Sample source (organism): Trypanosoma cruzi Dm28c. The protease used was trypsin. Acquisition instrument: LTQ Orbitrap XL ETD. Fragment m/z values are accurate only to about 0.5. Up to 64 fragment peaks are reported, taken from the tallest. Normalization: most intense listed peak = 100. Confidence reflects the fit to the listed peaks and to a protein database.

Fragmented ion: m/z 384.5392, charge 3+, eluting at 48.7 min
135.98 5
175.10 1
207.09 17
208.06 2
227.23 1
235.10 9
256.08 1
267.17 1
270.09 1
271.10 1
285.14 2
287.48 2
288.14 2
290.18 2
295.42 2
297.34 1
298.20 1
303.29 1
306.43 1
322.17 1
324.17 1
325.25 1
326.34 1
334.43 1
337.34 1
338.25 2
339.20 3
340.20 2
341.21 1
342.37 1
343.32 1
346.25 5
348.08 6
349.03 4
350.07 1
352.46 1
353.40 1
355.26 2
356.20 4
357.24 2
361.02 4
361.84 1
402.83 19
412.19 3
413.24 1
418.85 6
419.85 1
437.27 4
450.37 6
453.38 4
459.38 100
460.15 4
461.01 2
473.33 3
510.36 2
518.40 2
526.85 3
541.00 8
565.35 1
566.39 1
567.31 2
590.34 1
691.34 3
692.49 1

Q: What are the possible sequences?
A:
1) AYILTFHMR: 0.98

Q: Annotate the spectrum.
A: 459.38 [y7++] | 402.83 [y6++] | 207.09 [a2] | 235.10 [b2] | 541.00 [y8++] | 348.08 [b3] | 135.98 [Imm-Y]

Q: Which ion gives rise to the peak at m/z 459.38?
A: m/z 459.38 is identified as y7++, representing the last 7 residues (ILTFHMR), charge 2+.

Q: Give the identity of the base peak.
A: At m/z 459.38 the ion is y7++, which denotes the last 7 residues (ILTFHMR), charge 2+.